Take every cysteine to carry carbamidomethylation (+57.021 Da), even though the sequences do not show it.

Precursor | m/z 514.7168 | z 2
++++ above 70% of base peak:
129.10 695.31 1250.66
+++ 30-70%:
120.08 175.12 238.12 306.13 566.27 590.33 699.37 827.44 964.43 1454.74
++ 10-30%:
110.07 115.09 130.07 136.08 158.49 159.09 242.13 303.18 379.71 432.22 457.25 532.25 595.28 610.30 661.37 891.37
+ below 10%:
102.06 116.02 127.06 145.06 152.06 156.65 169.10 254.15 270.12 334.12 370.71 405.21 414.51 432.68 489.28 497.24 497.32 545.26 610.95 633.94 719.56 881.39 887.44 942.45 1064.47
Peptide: M(ox)WEYNNR
Confidence: 98%
Chemical formula: C44H61N13O14S | Theoretical neutral mass: 1027.4182 Da | Precursor error: +0.9 ppm | Cleavages seen: 4 of 6 | Source protein: Putative acyl-CoA thioester hydrolase YbhC (ybhC, P46130) | Location: 409-415 | Protein's organism: Escherichia coli | Precursor neutral mass: 1027.419 Da | Residues the ladder does not order: Y4-N6
Peaks accounted for:
175.12: y1
566.27: y4
695.31: y5
881.39: y6
334.12: b2
432.68: y6-NH3++
270.12: b2-CH4SO
306.13: a2
102.06: immonium E
136.08: immonium Y
159.09: immonium W

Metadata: The sample under study is from Escherichia coli. Sample details: strain: chi1488 (minicell-producing); material: minicells (cell poles); extract: anti-GFP pull-down of MS2-GFP-bound RNA, on-bead tryptic digest. The digesting enzyme was trypsin. The mass spectrometer was Q Exactive Plus. Fragment m/z values are singly charged equivalents where a charge could be assigned, and as recorded otherwise.